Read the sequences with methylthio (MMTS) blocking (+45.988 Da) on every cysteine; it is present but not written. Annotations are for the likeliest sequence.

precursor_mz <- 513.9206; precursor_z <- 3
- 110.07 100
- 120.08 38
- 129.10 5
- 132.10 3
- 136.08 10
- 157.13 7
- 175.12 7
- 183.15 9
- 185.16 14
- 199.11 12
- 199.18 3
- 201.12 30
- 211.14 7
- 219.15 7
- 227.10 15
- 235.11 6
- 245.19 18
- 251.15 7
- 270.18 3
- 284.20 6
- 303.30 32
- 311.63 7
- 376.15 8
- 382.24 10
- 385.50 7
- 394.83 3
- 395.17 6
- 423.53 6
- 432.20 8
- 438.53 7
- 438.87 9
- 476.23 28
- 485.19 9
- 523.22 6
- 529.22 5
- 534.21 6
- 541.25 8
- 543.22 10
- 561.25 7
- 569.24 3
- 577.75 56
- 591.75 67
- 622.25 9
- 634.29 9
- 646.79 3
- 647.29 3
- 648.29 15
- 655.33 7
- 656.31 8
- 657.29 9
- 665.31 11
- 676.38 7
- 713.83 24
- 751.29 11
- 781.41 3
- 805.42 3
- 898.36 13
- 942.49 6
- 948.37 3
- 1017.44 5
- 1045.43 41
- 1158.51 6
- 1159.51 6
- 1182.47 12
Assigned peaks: 132.10 is y1; 245.19 is y2; 382.24 is y3; 676.38 is y5; 805.42 is y6; 942.49 is y7; 665.31 is y10++; 713.83 is y11++; 476.23 is y11+++; 211.14 is b2; 1158.51 is b9; 648.29 is b10++; 656.31 is y10-H2O++; 183.15 is a2; 432.20 is internal-FFH; 485.19 is internal-PEEE; 543.22 is internal-EHEF; 561.25 is internal-HEFF; 622.25 is internal-PEEEH; 751.29 is internal-PEEEHE; 110.07 is imm. H; 120.08 is imm. F; 1159.51 is b9 M+1
Best match: LPEEEHEFFHIL
Conf.: 99%
Monoisotopic mass: 1538.7405 Da
Cleavages seen: 8 of 11
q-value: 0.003
Organism: Mus musculus
Specificity: one end was not made by the enzyme

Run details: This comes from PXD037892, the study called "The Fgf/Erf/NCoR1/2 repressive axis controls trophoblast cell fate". The sample originates from Mus musculus. Conditions of this sample: strain: TSGFP trophoblast stem cell line; material: trophoblast stem cells; genotype: Tbl1x-3xFlag overexpression; treatment: PD0325901; dose: 3 µM; extract: anti-FLAG co-immunoprecipitation of nuclear extract, on-bead digest; method: Q Exactive HF. The peptides come from proteins digested with trypsin. Acquired with HCD fragmentation.